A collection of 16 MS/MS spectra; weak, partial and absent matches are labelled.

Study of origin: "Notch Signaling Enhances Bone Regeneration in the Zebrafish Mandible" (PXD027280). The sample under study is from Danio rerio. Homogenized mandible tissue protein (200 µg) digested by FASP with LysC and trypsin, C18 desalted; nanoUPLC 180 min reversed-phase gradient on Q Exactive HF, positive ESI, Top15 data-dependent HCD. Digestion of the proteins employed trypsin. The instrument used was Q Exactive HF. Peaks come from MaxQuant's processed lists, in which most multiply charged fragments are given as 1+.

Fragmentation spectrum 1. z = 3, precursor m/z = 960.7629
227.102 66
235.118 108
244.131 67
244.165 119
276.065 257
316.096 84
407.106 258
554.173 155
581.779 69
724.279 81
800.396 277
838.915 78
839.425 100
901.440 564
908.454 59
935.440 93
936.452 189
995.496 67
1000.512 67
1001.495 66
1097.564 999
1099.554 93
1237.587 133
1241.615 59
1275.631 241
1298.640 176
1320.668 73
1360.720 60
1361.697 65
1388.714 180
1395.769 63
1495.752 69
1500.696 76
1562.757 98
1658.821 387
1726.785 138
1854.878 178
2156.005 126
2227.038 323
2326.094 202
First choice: DC(cam)MFVAWDKPESDGGSPVTGYYIER via the M+1 peak [confident, 99%]
Monoisotopic mass: 2878.2578 Da | Neutral mass: 2879.267 Da (M+1 peak) | Residues the ladder does not order: D1-C2, W7-D8, P10-E11, S12-D13, G15-S16, G20-R25
Interpreted peaks:
227.102	int(PE)
244.131	int(DK)
276.065	b(2)
407.106	b(3)
554.173	b(4)
724.279	b(6)
800.396	y(6)
901.440	y(7)
1000.512	y(8)
1097.564	y(9)
1241.615	y(11)
1298.640	y(12)
1500.696	y(14)
1726.785	y(16)
1854.878	y(17)
2156.005	y(19)
2227.038	y(20)
2326.094	y(21)

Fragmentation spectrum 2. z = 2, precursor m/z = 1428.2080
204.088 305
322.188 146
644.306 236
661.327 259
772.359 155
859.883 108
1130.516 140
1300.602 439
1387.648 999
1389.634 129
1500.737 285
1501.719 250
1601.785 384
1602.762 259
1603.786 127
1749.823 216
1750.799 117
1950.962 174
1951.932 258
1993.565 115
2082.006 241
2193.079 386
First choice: ANFTNIIETTFTISGLTQEASYEFR via the M+2 peak [probable, 90%]
Monoisotopic mass: 2852.3869 Da | Neutral mass: 2854.401 Da (M+2 peak) | Residues the ladder does not order: A1-I6, I7-E8, T9-F11, G15-L16, T17-E19, A20-E23, F24-R25
Interpreted peaks:
322.188	y(2)
644.306	b(6)-NH3
661.327	b(6)
772.359	y(6)
1130.516	y(9)
1300.602	y(11)
1387.648	y(12)
1500.737	y(13)
1601.785	y(14)
1950.962	y(17)
2193.079	y(19)

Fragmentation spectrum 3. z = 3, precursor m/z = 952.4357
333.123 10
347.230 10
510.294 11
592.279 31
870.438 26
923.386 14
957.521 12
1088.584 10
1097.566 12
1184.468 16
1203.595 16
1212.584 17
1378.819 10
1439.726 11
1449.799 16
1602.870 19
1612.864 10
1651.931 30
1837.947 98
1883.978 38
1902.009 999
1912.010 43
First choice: TC(cam)AYAPSGNYVAC(cam)GGLDNIC(cam)SIYSLK via the M+1 peak [probable, 90%]
Monoisotopic mass: 2853.2772 Da | Neutral mass: 2854.285 Da (M+1 peak) | Residues the ladder does not order: T1-A3, Y4-C13, G14-L16, N18-I19, C20-I22, S24-K26
Interpreted peaks:
333.123	b(3)
347.230	y(3)
510.294	y(4)
870.438	y(7)
1097.566	y(9)
1212.584	y(10)
1439.726	y(13)

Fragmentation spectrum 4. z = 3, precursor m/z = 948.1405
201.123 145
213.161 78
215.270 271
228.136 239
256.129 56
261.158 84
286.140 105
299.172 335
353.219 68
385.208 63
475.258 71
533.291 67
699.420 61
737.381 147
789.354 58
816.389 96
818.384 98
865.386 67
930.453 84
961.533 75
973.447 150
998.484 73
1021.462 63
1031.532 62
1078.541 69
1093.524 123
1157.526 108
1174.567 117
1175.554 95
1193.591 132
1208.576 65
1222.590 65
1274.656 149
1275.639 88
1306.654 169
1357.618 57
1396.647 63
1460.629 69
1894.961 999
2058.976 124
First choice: AGVAVGDLVLSIDGISTDGM(ox)NHLEAQNK via the M+2 peak [probable, 90%]
Monoisotopic mass: 2839.4022 Da | Neutral mass: 2841.400 Da (M+2 peak) | Residues the ladder does not order: A1-V3, V5-G6, D7-V9, S11-I15, S16-D18, G19-Q26, N27-K28
Interpreted peaks:
228.136	b(3)
261.158	y(2)
286.140	y(5)-H2O++
299.172	b(4)
385.208	int(VGDL)
973.447	y(18)++
1021.462	y(19)-NH3++
1157.526	y(10)
1193.591	y(22)++
1396.647	y(13)-CH4SO
1460.629	y(13)
2058.976	y(19)

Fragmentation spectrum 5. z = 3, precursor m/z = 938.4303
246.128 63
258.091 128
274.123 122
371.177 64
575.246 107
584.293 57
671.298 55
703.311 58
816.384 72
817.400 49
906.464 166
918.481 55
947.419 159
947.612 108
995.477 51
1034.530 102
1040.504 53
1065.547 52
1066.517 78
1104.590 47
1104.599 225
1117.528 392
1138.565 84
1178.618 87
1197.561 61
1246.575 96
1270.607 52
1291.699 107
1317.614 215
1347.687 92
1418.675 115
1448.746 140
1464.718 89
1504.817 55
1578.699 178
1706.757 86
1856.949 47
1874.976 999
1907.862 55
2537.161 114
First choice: IC(cam)GSSASELSIQC(cam)TAEGIMLQC(cam)HMK via the M+2 peak [confident, 99%]
Monoisotopic mass: 2810.2530 Da | Neutral mass: 2812.269 Da (M+2 peak) | Residues the ladder does not order: I1-C2, G3-S4, S5-I11, G17-I18, C22-K25
Interpreted peaks:
246.128	a(2)
274.123	b(2)
575.246	y(4)
703.311	y(5)
816.384	y(6)
947.419	y(7)
1117.528	y(9)
1197.561	y(21)++
1246.575	y(10)
1317.614	y(11)
1418.675	y(12)
1578.699	y(13)
1706.757	y(14)

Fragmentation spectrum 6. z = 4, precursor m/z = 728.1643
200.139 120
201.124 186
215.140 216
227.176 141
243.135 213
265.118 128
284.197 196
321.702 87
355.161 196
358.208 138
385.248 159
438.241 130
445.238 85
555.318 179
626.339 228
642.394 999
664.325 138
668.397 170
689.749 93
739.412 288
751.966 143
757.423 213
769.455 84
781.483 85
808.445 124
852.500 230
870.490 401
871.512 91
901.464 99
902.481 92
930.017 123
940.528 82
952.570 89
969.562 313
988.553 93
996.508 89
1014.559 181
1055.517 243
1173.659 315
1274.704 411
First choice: GLLTPGTSLVLLEAQAATGFVIDPVK(cam)NK [unlikely, 35%]
Neutral mass: 2908.628 Da
Interpreted peaks:
201.124	int(SL)
215.140	int(LT)
227.176	int(LL)
243.135	int(LE)
284.197	b(3)
321.702	y(5)++
385.248	b(4)
555.318	int(PGTSLV)
642.394	y(5)
739.412	y(6)-H2O
757.423	y(6)
808.445	y(15)++
852.500	y(7)-H2O
870.490	y(7)
969.562	y(8)
1173.659	y(10)
1274.704	y(11)

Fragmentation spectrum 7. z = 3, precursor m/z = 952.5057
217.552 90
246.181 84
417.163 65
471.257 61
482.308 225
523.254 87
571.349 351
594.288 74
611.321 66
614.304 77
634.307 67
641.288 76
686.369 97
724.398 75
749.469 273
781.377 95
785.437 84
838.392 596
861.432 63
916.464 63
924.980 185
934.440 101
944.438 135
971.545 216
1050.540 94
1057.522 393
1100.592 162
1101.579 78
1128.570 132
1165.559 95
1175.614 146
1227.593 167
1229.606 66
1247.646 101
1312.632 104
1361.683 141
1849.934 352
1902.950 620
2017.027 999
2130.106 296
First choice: GPVTNAAIIPAPANMFLSDSHPAVPLPR via the M+2 peak [probable, 90%]
Monoisotopic mass: 2852.5007 Da | Neutral mass: 2854.495 Da (M+2 peak) | Residues the ladder does not order: G1-A7, P10-A11, P12-L17, S18-H21, P22-V24, P25-R28
Interpreted peaks:
482.308	y(4)
523.254	b(6)-NH3
594.288	b(7)-NH3
611.321	b(7)
724.398	b(8)
749.469	y(7)
916.464	y(17)-NH3++
924.980	y(17)++
1128.570	b(23)-NH3++
1175.614	y(11)
1902.950	y(18)-NH3
2017.027	y(19)
2130.106	y(20)

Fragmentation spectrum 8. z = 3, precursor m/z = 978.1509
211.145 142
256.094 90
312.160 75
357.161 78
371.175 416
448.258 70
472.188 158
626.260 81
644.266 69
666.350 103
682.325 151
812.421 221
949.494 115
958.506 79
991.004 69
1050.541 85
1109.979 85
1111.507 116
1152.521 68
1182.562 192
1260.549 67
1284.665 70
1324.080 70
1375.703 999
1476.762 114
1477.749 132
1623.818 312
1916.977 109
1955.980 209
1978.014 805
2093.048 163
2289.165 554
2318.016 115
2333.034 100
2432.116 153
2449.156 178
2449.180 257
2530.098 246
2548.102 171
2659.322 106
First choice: DSAPIC(cam)PVDPSGIFTPEVTHFAGQYVK [probable, 90%]
Monoisotopic mass: 2931.4113 Da | Precursor error: +6.7 ppm | Neutral mass: 2931.431 Da | Residues the ladder does not order: D1-A3, P4-I5, P7-V8, P10-I13, P16-V18, F21-K27
Interpreted peaks:
211.145	int(PI)
256.094	b(3)-H2O
357.161	int(C(cam)PV)
371.175	int(PIC(cam))
472.188	int(C(cam)PVD)
626.260	b(6)-H2O
644.266	b(6)
682.325	int(PIC(cam)PVD)
812.421	y(7)
949.494	y(8)
1050.541	y(9)
1375.703	y(12)
1476.762	y(13)
1623.818	y(14)
1978.014	y(18)
2093.048	y(19)
2289.165	y(21)
2449.180	y(22)
2659.322	y(24)

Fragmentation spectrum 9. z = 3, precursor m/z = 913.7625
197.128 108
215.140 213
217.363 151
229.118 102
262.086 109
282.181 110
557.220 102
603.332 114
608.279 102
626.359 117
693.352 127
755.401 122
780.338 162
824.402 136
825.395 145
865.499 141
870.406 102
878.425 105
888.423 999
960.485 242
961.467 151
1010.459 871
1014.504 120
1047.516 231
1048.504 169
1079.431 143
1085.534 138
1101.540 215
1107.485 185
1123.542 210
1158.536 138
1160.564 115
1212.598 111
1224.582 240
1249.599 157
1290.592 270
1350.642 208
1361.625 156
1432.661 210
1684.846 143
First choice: RQELVEC(cam)VANADETLGEMFLEER via the M+1 peak [likely, 80%] or RQELVEC(cam)VAN(deam)ADETLGEMFLEER [unlikely, 5%]
Either deamidation, or the instrument picked a heavier isotope.
Neutral mass: 2738.266 Da (M+1 peak)
Interpreted peaks, taking the likeliest candidate:
626.359	b(5)
693.352	y(5)
755.401	b(6)
824.402	y(6)
1010.459	y(8)
1014.504	b(8)
1085.534	b(9)
1123.542	y(9)
1224.582	y(10)

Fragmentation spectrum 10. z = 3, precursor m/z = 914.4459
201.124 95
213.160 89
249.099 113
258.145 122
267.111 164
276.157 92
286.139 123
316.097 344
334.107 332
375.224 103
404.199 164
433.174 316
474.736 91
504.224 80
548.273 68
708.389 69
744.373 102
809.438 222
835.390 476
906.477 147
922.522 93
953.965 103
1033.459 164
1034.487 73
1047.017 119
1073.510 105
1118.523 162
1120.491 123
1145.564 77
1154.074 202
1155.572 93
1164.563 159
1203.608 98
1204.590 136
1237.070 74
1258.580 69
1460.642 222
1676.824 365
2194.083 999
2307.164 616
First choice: DSMVITWERPTNDGGSAITGYIVEK via the M+2 peak [probable, 90%]
Monoisotopic mass: 2738.3221 Da | Neutral mass: 2740.316 Da (M+2 peak) | Residues the ladder does not order: D1-M3, E8-R9, P10-A17, G20-I22, E24-K25
Interpreted peaks:
213.160	int(VI)
258.145	y(2)-H2O
276.157	y(2)
316.097	b(3)-H2O
334.107	b(3)
375.224	y(3)
433.174	b(4)
708.389	y(6)
809.438	y(7)
922.522	y(8)
953.965	y(18)++
1047.017	y(19)++
1118.523	b(9)
1145.564	y(21)-NH3++
1154.074	y(21)++
1203.608	y(22)++
2194.083	y(20)
2307.164	y(21)

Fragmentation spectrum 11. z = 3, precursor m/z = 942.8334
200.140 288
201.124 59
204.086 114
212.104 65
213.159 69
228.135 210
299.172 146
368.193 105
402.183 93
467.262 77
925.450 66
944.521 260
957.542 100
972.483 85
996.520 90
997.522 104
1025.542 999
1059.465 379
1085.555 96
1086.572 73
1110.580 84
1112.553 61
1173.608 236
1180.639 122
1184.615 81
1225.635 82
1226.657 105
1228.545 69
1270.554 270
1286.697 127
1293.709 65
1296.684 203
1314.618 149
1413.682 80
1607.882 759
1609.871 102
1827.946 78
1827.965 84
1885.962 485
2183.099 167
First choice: NIASVC(cam)LQIGYPTLASIPHTIIN(-nh3)GYK [unlikely, 35%]
Neutral mass: 2825.478 Da
Interpreted peaks:
200.140	a(2)
201.124	int(SI)
228.135	b(2)
299.172	b(3)
368.193	b(4)-H2O
402.183	int(C(cam)LQ)
467.262	b(5)-H2O
1025.542	y(9)
1296.684	y(12)
1607.882	y(15)
1827.965	y(17)

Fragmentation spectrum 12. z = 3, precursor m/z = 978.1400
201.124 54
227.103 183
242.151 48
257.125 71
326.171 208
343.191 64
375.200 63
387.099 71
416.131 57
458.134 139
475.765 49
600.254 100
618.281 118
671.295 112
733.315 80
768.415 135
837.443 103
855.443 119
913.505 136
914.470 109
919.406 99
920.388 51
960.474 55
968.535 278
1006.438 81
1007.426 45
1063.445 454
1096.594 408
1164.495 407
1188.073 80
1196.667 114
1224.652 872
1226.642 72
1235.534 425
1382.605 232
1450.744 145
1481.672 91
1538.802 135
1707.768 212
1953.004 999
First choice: WRPVSAASLQQPEVFATGSWDNENNK via the M+1 peak [confident, 99%]
Monoisotopic mass: 2930.3947 Da | Neutral mass: 2931.398 Da (M+1 peak) | Residues the ladder does not order: W1-R2, P3-A7, P12-E13, N22-E23, N24-K26
Interpreted peaks:
201.124	int(SL)
227.103	int(PE)
242.151	int(LQ)
257.125	int(QQ)
326.171	int(PEV)
343.191	b(2)
375.200	y(3)
475.765	b(9)-H2O++
618.281	y(5)
733.315	y(6)
768.415	b(7)
837.443	b(8)-H2O
855.443	b(8)
919.406	y(7)
968.535	b(9)
1006.438	y(8)
1063.445	y(9)
1096.594	b(10)
1164.495	y(10)
1224.652	b(11)
1235.534	y(11)
1382.605	y(12)
1450.744	b(13)
1481.672	y(13)
1707.768	y(15)

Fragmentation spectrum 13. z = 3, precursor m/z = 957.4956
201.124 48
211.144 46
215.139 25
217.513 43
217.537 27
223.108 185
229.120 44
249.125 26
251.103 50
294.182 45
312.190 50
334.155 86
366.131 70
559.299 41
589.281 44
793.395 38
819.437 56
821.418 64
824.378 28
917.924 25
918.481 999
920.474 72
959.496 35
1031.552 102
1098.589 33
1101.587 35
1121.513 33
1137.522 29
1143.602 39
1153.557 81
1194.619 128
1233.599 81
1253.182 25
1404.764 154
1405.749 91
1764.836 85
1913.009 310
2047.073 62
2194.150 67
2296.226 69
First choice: SYDPLTFIQTDK(cam)PIYIPGQTVNFR [unlikely, 30%] or SYDPLTFIQTD(cam)KPIYIPGQTVNFR [unlikely, 5%]
Positional isomers that this scan does not fully resolve.
Neutral mass: 2869.465 Da
Interpreted peaks, taking the likeliest candidate:
201.124	int(TV)
211.144	int(PL)
215.139	int(LT)
223.108	a(2)
249.125	int(TF)
251.103	b(2)
294.182	int(PLT-H2O)
312.190	int(PLT)
366.131	b(3)
821.418	y(7)
824.378	b(7)
918.481	y(8)
920.474	b(15)++
1031.552	y(9)
1194.619	y(10)
1253.182	y(21)++
1404.764	y(12)
2047.073	y(17)
2194.150	y(18)

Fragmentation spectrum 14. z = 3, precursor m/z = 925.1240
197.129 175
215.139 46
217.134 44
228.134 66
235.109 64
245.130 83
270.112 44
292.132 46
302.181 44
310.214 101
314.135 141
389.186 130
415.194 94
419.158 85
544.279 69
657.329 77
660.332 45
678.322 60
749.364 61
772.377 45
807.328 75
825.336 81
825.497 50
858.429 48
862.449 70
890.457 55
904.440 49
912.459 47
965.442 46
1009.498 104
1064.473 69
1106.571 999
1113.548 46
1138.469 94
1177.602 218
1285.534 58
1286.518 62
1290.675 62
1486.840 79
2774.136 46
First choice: QYVDDGFPTDFPVIAPFLADIDTSK via the M+2 peak [probable, 90%]
Monoisotopic mass: 2770.3378 Da | Neutral mass: 2772.350 Da (M+2 peak) | Residues the ladder does not order: Q1-Y2, V3-F7, P8-D10, P12-V13, P16-F17, D20-K25
Interpreted peaks:
197.129	int(PV)
217.134	int(FP-CO)
245.130	int(FP)
292.132	b(2)
310.214	int(PVI)
314.135	int(PTD)
544.279	int(PFLAD)
660.332	y(6)-H2O
678.322	y(6)
749.364	y(7)
807.328	b(7)-H2O
825.336	b(7)
862.449	y(8)
1106.571	y(10)
1138.469	b(10)
1177.602	y(11)
1285.534	b(11)
1290.675	y(12)
1486.840	y(14)

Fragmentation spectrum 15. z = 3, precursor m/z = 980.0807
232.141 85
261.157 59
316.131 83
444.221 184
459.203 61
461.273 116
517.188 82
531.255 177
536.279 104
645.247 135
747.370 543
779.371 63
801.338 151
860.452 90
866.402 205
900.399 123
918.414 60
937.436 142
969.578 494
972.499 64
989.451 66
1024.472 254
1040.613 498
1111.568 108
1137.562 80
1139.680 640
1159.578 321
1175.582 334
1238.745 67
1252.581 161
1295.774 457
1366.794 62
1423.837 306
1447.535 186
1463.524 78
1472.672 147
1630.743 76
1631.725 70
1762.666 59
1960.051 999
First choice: KPEDWDEDMDGEWEPAM(ox)IPNPEYK via the M+1 peak [possible, 50%]
Neutral mass: 2937.220 Da (M+1 peak)
Interpreted peaks:
316.131	int(PAM(ox))
531.255	y(9)-NH3++
536.279	y(4)
747.370	y(6)
860.452	y(7)
1175.582	y(10)
1447.535	b(12)
1472.672	y(12)-H2O
1762.666	b(14)

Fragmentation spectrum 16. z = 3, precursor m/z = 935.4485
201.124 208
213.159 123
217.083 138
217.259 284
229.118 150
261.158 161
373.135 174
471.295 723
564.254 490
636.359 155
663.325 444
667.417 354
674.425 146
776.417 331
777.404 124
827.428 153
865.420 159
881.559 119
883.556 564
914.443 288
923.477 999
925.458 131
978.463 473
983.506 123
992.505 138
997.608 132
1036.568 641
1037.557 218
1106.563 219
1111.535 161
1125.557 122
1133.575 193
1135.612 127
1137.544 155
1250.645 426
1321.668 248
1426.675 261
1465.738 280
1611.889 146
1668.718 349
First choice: LC(cam)SSHPGGC(cam)PSTQLADVIFLVQC(cam)TR via the M+1 peak [probable, 90%]
Monoisotopic mass: 2802.3251 Da | Neutral mass: 2803.324 Da (M+1 peak) | Residues the ladder does not order: L1-L14, Q22-R25
Interpreted peaks:
564.254	y(4)
663.325	y(5)
776.417	y(6)
923.477	y(7)
1036.568	y(8)
1111.535	b(21)-H2O++
1135.612	y(9)
1250.645	y(10)
1321.668	y(11)
1668.718	b(16)